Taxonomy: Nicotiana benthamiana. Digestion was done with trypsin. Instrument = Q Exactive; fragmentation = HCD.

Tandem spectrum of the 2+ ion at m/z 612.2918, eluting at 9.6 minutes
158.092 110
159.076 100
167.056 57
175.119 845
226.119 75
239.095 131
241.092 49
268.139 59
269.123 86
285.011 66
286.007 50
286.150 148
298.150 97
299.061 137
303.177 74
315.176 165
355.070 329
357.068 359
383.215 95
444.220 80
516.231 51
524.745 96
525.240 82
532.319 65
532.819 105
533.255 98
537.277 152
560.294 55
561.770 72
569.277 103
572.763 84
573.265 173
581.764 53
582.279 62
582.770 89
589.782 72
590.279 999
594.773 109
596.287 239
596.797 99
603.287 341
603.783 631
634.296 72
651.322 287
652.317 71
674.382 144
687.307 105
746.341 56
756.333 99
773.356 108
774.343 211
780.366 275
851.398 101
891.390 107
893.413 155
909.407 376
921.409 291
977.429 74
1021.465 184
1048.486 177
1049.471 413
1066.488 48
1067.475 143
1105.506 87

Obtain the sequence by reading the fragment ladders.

The precursor m/z of 612.2918 at charge 2+ translates to a neutral mass of 1222.569 Da.

Series: y; read from: C-terminus; start: water plus a proton (19.018):
y1 175.119: +156.101 = R
y2 303.177: +128.058 = Q
y4 537.277: +234.100 = a gap that fits A + Y, or F + S, or H + P (order open)
y5 651.322: +114.045 = N
y6 780.366: +129.044 = E
y7 909.407: +129.041 = E
Last y ion to MH+: 314.17 = a gap that fits K + W (order open)

The b-ion series, read from the N-terminus, with a start of 1.007 (one proton):
b2 159.076: +158.069 = a gap that fits A + S, or G + T (order open)
b3 315.176: +156.100 = R
b4 444.220: +129.044 = E
b5 573.265: +129.045 = E
b6 687.307: +114.042 = N
b7 774.343: +87.036 = S
b8 921.409: +147.066 = F
b9 1049.471: +128.062 = Q
Subtracting water and the last b ion from MH+: 156.09 = R

The steps fix (158.069 Da)REENSFQR, where a mass stands for residues that they leave open.

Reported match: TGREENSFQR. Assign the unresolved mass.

Gap 158.069 -> TG (158.069)
Peptide mass: 1222.569 Da (calculated).

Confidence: almost certain
Peak assignments: 175.119: y1 | 303.177: y2 | 537.277: y4 | 651.322: y5 | 780.366: y6 | 909.407: y7 | 533.255: y8(2+) | 561.770: y9(2+) | 159.076: b2 | 315.176: b3 | 444.220: b4 | 573.265: b5 | 687.307: b6 | 774.343: b7 | 921.409: b8 | 1049.471: b9 | 525.240: b9(2+) | 158.092: y1-NH3 | 286.150: y2-NH3 | 634.296: y5-NH3 | 891.390: y7-H2O | 1048.486: y8-NH3 | 524.745: y8-NH3(2+) | 1105.506: y9-NH3 | 298.150: b3-NH3 | 756.333: b7-H2O | 516.231: b9-H2O(2+) | 746.341: a7 | 893.413: a8 | 1021.465: a9 | 603.287: p-H2O(2+) | 603.783: p-NH3(2+)